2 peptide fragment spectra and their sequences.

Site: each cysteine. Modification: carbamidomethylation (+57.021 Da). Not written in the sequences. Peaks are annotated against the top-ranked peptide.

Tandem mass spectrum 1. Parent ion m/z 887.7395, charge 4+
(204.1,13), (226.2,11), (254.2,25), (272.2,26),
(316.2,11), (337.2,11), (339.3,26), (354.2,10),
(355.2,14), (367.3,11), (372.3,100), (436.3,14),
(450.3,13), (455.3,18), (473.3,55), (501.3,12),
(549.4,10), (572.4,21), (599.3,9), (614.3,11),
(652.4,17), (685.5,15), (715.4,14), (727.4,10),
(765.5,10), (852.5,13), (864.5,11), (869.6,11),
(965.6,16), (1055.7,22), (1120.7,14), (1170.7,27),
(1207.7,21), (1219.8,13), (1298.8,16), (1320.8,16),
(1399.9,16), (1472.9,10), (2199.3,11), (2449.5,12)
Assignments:
204.1 → y2
372.3 → y4
473.3 → y5
572.4 → y6
685.5 → y7
869.6 → y9
1055.7 → y11
1170.7 → y12
1298.8 → y13
1399.9 → y14
2199.3 → y21
2449.5 → y23
272.2 → b3
354.2 → y4-H2O
355.2 → y4-NH3
455.3 → y5-H2O
852.5 → y9-NH3
254.2 → b3-H2O
367.3 → b4-H2O
1219.8 → b12-NH3
Peptide matches:
#1 LGTITVSEVAQHILELVTDETKN(+0.98)GEALLVTPAGK (85%)
Modified residues: deamidation on N23; Calculated monoisotopic mass: 3546.9033 Da; Bond coverage: 13 of 33

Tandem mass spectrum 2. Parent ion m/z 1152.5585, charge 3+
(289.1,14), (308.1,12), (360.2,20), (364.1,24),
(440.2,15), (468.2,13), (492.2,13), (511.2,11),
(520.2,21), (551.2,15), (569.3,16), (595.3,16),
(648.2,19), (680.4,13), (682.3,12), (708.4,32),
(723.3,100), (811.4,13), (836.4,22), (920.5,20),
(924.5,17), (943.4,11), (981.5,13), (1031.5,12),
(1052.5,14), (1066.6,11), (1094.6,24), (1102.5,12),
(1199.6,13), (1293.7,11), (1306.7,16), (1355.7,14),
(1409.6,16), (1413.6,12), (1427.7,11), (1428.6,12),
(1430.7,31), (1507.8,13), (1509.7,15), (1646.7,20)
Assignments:
364.1 → y3
511.2 → y4
723.3 → y6
836.4 → y7
1430.7 → y12
1646.7 → y14
1052.5 → b9
1199.6 → b10
1427.7 → b12
1413.6 → y12-NH3
468.2 → b4-NH3
569.3 → b5-NH3
1409.6 → b12-H2O
1509.7 → b13-NH3
1428.6 → b12 13C
Peptide matches:
#1 QLGWTMTSFFNNVIGITDPNRLNLPDFCQG (90%)
Modified residues: only the fixed ones; Calculated monoisotopic mass: 3454.6438 Da; Bond coverage: 9 of 29

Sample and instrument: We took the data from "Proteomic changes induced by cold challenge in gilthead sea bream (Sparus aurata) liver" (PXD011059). Sampled organism(s): Sparus aurata. Liver lysed in urea/thiourea/CHAPS buffer with TissueLyser; filter-aided sample preparation (reduction, alkylation, trypsin); nanoLC (NanoAcquity) coupled to Q-TOF Ultima MS/MS; Sequest-HT in Proteome Discoverer; label-free quantification. Protease used: trypsin. Spectra from Q-Tof Ultima. Low-resolution MS/MS; allow 0.5 m/z on fragment masses.